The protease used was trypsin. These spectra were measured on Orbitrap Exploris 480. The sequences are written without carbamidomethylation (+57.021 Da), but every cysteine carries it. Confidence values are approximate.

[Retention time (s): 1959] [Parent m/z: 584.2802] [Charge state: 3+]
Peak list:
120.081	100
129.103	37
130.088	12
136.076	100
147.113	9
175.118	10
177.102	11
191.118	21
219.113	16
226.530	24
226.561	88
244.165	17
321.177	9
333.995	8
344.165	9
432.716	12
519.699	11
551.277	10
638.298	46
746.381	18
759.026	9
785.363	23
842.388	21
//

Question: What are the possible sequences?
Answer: AFVKGENYGFSETSSK
Match confidence: very high, 99%

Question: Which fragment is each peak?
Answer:
  147.113 y1
  321.177 y3
  638.298 y6
  785.363 y7
  842.388 y8
  219.113 b2
  746.381 b7
  129.103 y1-18
  130.088 y1-17
  191.118 a2
  120.081 imm. F
  136.076 imm. Y